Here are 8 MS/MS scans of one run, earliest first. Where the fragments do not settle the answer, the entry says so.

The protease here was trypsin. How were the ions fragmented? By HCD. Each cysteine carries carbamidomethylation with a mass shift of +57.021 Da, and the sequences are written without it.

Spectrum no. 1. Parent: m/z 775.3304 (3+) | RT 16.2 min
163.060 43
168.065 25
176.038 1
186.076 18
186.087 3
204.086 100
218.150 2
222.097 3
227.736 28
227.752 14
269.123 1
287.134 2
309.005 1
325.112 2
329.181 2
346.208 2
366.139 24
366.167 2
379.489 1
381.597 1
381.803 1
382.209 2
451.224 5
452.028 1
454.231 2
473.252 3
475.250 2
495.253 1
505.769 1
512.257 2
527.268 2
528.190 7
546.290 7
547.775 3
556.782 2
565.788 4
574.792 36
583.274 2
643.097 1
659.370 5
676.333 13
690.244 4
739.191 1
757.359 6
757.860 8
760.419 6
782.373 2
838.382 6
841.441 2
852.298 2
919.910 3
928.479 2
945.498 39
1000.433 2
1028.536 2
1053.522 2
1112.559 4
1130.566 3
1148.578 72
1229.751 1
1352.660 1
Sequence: N[Glycan:HexNAc2Hex6]ATLAEQAK
Est. probability: 90%
Could also be: -
Explained intensity: 74%
Fragment assignments:
m/z 168.065: HexNAc-2H2O oxonium
m/z 186.076: HexNAc-H2O oxonium
m/z 186.087: b2
m/z 204.086: HexNAc oxonium
m/z 218.150: y2
m/z 269.123: b3-H2O
m/z 287.134: b3
m/z 329.181: y3-NH3
m/z 346.208: y3
m/z 366.139: HexHexNAc oxonium
m/z 382.209: b4-H2O
m/z 451.224: Y2+++
m/z 454.231: b5-NH3
m/z 473.252: Y0++
m/z 475.250: y4
m/z 528.190: Hex2HexNAc oxonium
m/z 546.290: y5
m/z 574.792: Y1++
m/z 583.274: b6-NH3
m/z 659.370: y6
m/z 676.333: Y2++
m/z 757.359: Y3++
m/z 757.860: Y3++ isotope
m/z 760.419: y7
m/z 782.373: b8-NH3
m/z 838.382: Y4++
m/z 945.498: Y0
m/z 1148.578: Y1

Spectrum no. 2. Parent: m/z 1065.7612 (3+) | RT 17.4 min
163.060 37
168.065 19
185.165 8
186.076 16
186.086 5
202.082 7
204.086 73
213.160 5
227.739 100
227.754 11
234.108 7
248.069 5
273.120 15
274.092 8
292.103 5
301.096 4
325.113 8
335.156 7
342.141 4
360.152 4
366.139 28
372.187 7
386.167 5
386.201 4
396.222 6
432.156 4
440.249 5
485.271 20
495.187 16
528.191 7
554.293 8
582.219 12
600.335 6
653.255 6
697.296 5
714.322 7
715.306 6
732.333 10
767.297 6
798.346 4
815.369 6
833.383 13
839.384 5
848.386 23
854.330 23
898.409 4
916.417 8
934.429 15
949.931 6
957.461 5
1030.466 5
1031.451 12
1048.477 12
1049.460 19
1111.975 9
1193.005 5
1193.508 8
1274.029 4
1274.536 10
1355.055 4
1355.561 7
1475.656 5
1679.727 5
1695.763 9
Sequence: none found

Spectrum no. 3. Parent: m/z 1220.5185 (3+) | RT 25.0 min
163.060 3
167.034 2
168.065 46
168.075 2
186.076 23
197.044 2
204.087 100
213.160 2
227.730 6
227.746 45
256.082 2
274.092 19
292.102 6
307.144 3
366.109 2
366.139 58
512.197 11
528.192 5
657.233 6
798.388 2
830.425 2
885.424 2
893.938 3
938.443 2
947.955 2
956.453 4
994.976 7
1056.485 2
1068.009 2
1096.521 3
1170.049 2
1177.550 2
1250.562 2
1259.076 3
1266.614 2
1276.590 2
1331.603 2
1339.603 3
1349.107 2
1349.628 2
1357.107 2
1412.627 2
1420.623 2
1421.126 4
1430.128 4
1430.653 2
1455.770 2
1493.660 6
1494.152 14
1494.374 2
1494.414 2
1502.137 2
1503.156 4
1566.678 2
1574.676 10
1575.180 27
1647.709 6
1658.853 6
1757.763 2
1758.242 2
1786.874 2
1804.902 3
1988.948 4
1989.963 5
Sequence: LNQASFHSAPNVNVCK carrying about 1874 Da of N-glycan of unsettled composition
Est. probability: 90%
Could also be: -
Fragment assignments:
m/z 168.065: HexNAc-2H2O oxonium
m/z 186.076: HexNAc-H2O oxonium
m/z 204.087: HexNAc oxonium
m/z 307.144: y2
m/z 366.139: HexHexNAc oxonium
m/z 512.197: HexHexNAcFuc oxonium
m/z 528.192: Hex2HexNAc oxonium
m/z 798.388: b7
m/z 830.425: y7
m/z 885.424: b8
m/z 938.443: b9-H2O
m/z 956.453: b9
m/z 994.976: Y1++
m/z 1068.009: Y1+Fuc++
m/z 1096.521: Y2++
m/z 1177.550: Y3++
m/z 1266.614: b12
m/z 1339.603: Y5++
m/z 1988.948: Y1
m/z 1989.963: Y1 isotope

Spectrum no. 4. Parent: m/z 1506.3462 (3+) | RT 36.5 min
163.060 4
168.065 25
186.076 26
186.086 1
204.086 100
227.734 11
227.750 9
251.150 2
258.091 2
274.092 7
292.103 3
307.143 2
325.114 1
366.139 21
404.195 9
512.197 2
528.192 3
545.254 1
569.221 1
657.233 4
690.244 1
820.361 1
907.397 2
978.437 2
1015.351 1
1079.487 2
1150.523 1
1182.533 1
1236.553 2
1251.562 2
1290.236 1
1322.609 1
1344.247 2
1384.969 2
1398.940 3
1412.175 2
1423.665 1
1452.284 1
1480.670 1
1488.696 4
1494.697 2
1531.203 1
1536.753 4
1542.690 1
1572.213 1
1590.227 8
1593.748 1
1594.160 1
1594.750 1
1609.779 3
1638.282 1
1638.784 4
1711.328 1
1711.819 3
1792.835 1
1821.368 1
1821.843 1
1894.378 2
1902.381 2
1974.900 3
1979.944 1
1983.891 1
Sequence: LHPNVTLDGESLVATATATASEEQEGTK plus an N-glycan near 1648 Da; its composition is open
Est. probability: 90%
Could also be: -
Fragment assignments:
m/z 168.065: HexNAc-2H2O oxonium
m/z 186.076: HexNAc-H2O oxonium
m/z 204.086: HexNAc oxonium
m/z 251.150: b2
m/z 366.139: HexHexNAc oxonium
m/z 512.197: HexHexNAcFuc oxonium
m/z 528.192: Hex2HexNAc oxonium
m/z 545.254: y5-NH3
m/z 820.361: y7
m/z 907.397: y8
m/z 978.437: y9
m/z 1079.487: y10
m/z 1150.523: y11
m/z 1251.562: y12
m/z 1322.609: y13
m/z 1423.665: y14
m/z 1494.697: y15
m/z 1536.753: Y1++
m/z 1593.748: y16
m/z 1594.750: y16 isotope
m/z 1609.779: Y1+Fuc++
m/z 1638.282: Y2++
m/z 1638.784: Y2++ isotope
m/z 1711.328: Y2+Fuc++
m/z 1711.819: Y2+Fuc++ isotope
m/z 1979.944: y20

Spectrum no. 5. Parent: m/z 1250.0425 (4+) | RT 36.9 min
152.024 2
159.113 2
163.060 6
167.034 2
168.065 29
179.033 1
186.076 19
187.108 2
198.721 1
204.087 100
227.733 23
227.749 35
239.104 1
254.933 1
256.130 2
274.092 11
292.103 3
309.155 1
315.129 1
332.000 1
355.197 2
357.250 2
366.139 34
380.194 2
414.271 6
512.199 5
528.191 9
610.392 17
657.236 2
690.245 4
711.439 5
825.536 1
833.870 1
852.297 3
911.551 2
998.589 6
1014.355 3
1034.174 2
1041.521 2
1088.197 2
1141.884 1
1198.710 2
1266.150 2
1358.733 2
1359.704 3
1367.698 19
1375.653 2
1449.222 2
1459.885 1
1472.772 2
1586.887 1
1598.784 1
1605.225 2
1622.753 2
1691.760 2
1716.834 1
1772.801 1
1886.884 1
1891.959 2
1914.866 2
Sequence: SVSVAAGDSATLN[Glycan:HexNAc2Hex10Fuc1NeuAc1]CTVSSLTPVGPIK as its M+2 isotope
Est. probability: 90%
Could also be: -
Explained intensity: 71%
Fragment assignments:
m/z 159.113: a2
m/z 168.065: HexNAc-2H2O oxonium
m/z 186.076: HexNAc-H2O oxonium
m/z 187.108: b2
m/z 204.087: HexNAc oxonium
m/z 256.130: b3-H2O
m/z 274.092: NeuAc-H2O oxonium
m/z 292.103: NeuAc oxonium
m/z 315.129: internal-AAGD
m/z 355.197: b4-H2O
m/z 357.250: y3
m/z 366.139: HexHexNAc oxonium
m/z 414.271: y4
m/z 512.199: HexHexNAcFuc oxonium
m/z 528.191: Hex2HexNAc oxonium
m/z 610.392: y6
m/z 657.236: HexHexNAcNeuAc oxonium
m/z 711.439: y7
m/z 911.551: y9
m/z 998.589: y10
m/z 1041.521: b12-H2O
m/z 1141.884: Y5+++
m/z 1198.710: y12
m/z 1266.150: Y0++
m/z 1358.733: y13
m/z 1367.698: Y1++
m/z 1472.772: y14

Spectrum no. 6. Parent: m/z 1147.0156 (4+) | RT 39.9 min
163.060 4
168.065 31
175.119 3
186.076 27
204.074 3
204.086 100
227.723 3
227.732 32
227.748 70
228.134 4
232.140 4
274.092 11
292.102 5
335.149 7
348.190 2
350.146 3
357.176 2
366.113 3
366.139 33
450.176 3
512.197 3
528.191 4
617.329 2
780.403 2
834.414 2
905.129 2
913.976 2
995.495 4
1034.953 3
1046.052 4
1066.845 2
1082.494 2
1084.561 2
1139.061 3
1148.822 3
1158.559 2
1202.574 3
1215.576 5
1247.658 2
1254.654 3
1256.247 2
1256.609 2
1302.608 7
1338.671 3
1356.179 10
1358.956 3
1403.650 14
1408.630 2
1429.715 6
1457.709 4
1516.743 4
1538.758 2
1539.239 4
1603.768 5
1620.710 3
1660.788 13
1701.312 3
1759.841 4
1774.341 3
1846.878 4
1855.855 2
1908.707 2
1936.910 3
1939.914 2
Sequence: VQEVLNGTEVNLQHLTALVDCR plus an N-glycan near 2077 Da; its composition is open
Est. probability: 90%
Could also be: -
Fragment assignments:
m/z 168.065: HexNAc-2H2O oxonium
m/z 175.119: y1
m/z 186.076: HexNAc-H2O oxonium
m/z 204.086: HexNAc oxonium
m/z 228.134: b2
m/z 335.149: y2
m/z 357.176: b3
m/z 366.139: HexHexNAc oxonium
m/z 450.176: y3
m/z 512.197: HexHexNAcFuc oxonium
m/z 528.191: Hex2HexNAc oxonium
m/z 834.414: y7
m/z 1084.561: y9
m/z 1254.654: Y0++
m/z 1356.179: Y1++
m/z 1538.758: Y3++

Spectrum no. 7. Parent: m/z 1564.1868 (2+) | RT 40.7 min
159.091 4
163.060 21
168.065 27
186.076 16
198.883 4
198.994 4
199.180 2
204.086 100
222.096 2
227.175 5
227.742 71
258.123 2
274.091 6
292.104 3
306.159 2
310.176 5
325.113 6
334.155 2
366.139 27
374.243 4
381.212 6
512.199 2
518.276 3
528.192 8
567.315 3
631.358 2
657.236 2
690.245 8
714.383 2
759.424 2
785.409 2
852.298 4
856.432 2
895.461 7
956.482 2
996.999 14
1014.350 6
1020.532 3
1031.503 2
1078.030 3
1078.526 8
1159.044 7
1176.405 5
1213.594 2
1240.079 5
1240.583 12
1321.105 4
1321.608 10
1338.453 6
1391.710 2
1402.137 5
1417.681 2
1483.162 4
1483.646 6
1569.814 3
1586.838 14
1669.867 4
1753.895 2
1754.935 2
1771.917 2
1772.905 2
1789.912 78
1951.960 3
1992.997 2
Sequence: ILFWAQNFSVAYK carrying about 1541 Da of N-glycan of unsettled composition
Est. probability: 90%
Could also be: -
Fragment assignments:
m/z 159.091: immonium W
m/z 168.065: HexNAc-2H2O oxonium
m/z 186.076: HexNAc-H2O oxonium
m/z 199.180: a2
m/z 204.086: HexNAc oxonium
m/z 227.175: b2
m/z 258.123: internal-WA
m/z 306.159: internal-FW-CO
m/z 310.176: y2
m/z 334.155: internal-FW
m/z 366.139: HexHexNAc oxonium
m/z 374.243: b3
m/z 381.212: y3
m/z 518.276: internal-LFWA
m/z 528.192: Hex2HexNAc oxonium
m/z 567.315: y5
m/z 631.358: b5
m/z 714.383: y6
m/z 759.424: b6
m/z 856.432: b7-NH3
m/z 895.461: Y1++
m/z 956.482: y8
m/z 996.999: Y2++
m/z 1020.532: b8
m/z 1078.030: Y3++
m/z 1078.526: Y3++ isotope
m/z 1159.044: Y4++
m/z 1213.594: y10
m/z 1240.079: Y5++
m/z 1240.583: Y5++ isotope
m/z 1586.838: Y0
m/z 1789.912: Y1
m/z 1992.997: Y2

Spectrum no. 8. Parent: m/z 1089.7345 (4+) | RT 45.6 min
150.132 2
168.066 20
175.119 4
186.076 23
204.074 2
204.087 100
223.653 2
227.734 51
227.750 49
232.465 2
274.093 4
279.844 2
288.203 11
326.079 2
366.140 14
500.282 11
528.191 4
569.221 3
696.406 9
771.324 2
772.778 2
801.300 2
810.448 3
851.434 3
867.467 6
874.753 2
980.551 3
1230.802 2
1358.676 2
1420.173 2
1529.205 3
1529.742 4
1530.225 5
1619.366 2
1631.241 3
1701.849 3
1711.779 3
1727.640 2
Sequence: unknown